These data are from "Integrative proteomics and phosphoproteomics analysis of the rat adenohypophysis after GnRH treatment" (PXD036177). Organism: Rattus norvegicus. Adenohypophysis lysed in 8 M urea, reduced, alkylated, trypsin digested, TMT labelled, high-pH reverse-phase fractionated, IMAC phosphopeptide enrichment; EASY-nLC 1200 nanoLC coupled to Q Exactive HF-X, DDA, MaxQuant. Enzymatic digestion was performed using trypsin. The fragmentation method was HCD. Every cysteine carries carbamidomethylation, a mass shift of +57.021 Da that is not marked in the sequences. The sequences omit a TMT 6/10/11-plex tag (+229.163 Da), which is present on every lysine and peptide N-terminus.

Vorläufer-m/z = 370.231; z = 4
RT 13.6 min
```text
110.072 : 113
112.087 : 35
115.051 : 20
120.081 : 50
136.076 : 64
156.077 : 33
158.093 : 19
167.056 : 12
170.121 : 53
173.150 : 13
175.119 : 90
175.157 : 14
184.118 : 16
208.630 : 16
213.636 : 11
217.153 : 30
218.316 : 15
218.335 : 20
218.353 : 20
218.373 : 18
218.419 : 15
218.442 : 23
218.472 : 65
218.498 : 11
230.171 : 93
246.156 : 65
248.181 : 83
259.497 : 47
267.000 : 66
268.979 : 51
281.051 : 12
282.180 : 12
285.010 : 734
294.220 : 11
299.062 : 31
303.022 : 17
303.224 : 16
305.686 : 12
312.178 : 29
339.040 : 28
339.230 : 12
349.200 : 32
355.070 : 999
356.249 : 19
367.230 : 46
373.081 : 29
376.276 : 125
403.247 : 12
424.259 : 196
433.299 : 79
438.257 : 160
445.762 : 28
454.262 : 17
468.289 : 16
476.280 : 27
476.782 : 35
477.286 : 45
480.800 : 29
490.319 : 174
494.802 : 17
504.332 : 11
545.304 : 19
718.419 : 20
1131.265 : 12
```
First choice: HSRPPALGGK [99%]
Formula: C60[13C]8H114N18[15N]2O16; Calculated mass: 1476.8931 Da; Backbone bonds with an ion: 7 of 9; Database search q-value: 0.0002; From protein: Ribosome biogenesis regulatory protein homolog (Rrs1, A1A5P2); Position in protein: 343-352; Taxon: Rattus norvegicus; Observed mass: 1476.895 Da; Order not shown by the fragments: P4-A6
Matched peaks: 490.319 is y3+; 438.257 is b6++; 376.276 is y1+; 110.072 is imm. H; 230.171 is tag ion; 433.299 is y2+; 367.230 is b1+; 112.087 is imm. R-NH3; 217.153 is y2++; 454.262 is b2+; 494.802 is b7++; 184.118 is b1++; 305.686 is b3++